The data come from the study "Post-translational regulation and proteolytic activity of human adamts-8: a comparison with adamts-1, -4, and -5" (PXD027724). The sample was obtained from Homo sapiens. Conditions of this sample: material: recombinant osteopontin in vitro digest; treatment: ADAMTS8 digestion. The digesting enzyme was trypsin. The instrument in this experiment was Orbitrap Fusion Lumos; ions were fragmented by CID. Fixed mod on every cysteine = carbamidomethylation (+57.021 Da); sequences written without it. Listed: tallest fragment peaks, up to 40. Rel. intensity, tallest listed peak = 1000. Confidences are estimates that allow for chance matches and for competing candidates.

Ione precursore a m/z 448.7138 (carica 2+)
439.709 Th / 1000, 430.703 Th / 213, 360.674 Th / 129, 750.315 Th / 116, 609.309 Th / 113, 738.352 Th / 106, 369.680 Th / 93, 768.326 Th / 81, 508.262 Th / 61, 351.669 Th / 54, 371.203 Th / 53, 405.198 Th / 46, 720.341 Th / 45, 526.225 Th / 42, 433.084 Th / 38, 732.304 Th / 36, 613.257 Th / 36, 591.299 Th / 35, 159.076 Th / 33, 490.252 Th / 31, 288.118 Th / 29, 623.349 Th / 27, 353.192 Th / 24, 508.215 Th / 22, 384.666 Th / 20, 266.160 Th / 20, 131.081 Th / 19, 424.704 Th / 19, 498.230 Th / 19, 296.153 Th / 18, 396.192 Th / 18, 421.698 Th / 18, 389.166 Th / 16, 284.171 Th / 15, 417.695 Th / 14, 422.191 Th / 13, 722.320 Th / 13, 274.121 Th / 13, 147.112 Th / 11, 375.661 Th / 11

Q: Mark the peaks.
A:
a2+: 131.08
y1+: 147.11
b2+: 159.08
y2-H2O+: 266.16
y2+: 284.17
b3+: 288.12
y5-H2O++: 296.15
y3-H2O+: 353.19
y6-H2O++: 360.67
y6++: 369.68
y3+: 371.20
b7++: 375.66
b4+: 389.17
y7-H2O++: 396.19
y7++: 405.20
parent-H2O++: 439.71
y4-H2O+: 490.25
a5+: 498.23
b5-H2O+: 508.22
y4+: 508.26
b5+: 526.23
y5-H2O+: 591.30
y5+: 609.31
b6+: 613.26
y6-H2O+: 720.34
a7+: 722.32
b7-H2O+: 732.30
y6+: 738.35
b7+: 750.32

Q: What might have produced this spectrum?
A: SAETHSHK (99%)

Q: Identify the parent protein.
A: Osteopontin (SPP1, P10451), residues 234 to 241.

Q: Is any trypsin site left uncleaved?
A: Zero missed sites.

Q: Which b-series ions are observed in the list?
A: b2, b3, b4, b5, b6 and b7.

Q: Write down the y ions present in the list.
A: y1, y2, y3, y4, y5, y6 and y7.